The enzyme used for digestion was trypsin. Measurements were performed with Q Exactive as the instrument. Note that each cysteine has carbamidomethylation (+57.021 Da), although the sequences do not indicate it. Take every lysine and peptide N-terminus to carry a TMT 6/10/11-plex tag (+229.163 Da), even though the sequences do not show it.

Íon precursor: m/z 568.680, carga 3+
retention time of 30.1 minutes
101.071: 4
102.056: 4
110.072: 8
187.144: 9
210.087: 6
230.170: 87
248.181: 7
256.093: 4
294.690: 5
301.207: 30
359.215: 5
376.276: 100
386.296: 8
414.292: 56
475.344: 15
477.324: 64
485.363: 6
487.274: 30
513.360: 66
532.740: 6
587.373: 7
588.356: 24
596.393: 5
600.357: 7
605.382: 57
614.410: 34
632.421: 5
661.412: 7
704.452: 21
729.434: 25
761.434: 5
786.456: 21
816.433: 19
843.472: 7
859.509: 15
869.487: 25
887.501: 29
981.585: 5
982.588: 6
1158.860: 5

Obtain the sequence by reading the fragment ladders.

The neutral mass is 1703.018 Da for the 3+ precursor at m/z 568.680.

y ladder, read from the C-terminal end, beginning with water plus a proton (19.018):
y1 376.276: +357.258 = K(+229.16)
y2 477.324: +101.048 = T
y3 605.382: +128.058 = Q
y4 704.452: +99.070 = V
The gap from the last y ion to the whole peptide (MH+) is 999.57, which corresponds to an unassigned stretch

b series from the N-terminal end, starting value H+ (1.007):
b1 301.207: +300.200 = A with the terminal +229.16
b2 414.292: +113.085 = L/I
b3 513.360: +99.068 = V
b4 614.410: +101.050 = T
b5 729.434: +115.024 = a gap consistent with D
b6 786.456: +57.022 = G
b7 887.501: +101.045 = T

Joining the ladders at b 887.501 and y 704.452: 113.08 = L/I

Together the steps give ALVT[gap 115.024]GTLVQTK, with each open stretch written as its mass. L stands for leucine or isoleucine, which have the same mass.

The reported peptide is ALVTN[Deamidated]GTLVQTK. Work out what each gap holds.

115.024 = N[Deamidated] (calculated 115.027)
Peptide mass: 1703.023 Da (calculated).

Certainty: secure, 99%
Fragment assignments:
m/z 101.071: Q immonium
m/z 230.170: whole tag
m/z 301.207: b1
m/z 376.276: y1
m/z 386.296: a2
m/z 414.292: b2
m/z 477.324: y2
m/z 485.363: a3
m/z 513.360: b3
m/z 587.373: y3-H2O
m/z 588.356: y3-NH3
m/z 596.393: b4-H2O
m/z 605.382: y3
m/z 614.410: b4
m/z 704.452: y4
m/z 729.434: b5
m/z 786.456: b6
m/z 859.509: a7
m/z 869.487: b7-H2O
m/z 887.501: b7